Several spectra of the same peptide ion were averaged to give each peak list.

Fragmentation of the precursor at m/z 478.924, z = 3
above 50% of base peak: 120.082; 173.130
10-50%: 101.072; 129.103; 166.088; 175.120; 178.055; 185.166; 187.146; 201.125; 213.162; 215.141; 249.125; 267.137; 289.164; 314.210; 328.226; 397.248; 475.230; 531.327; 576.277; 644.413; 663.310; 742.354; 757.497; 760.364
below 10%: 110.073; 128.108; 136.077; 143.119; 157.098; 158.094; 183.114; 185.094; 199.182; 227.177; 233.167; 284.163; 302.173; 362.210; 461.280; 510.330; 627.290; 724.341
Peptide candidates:
1. TVTLLFPSTGENR (prob. 99%)
Monoisotopic mass: 1433.7514 Da; Bond coverage: 8 of 12; Residues the ladder does not order: T1-V2, L4-F6, G10-E11
Assignments:
ion	m/z
imm(F)	120.082
int. PS-28	157.098
y1-17	158.094
a2	173.130
y1	175.120
b2-18	183.114
int. PS	185.094
int. TL-28	187.146
int. LL-28	199.182
b2	201.125
int. TL	215.141
int. LL	227.177
b3-18	284.163
y2	289.164
b3	302.173
int. VTL	314.210
int. TLL	328.226
b4-18	397.248
y4	475.230
b5-18	510.330
y5	576.277
y6	663.310
y7-18	742.354
y7	760.364

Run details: Sample from Escherichia coli. Frag. method: HCD.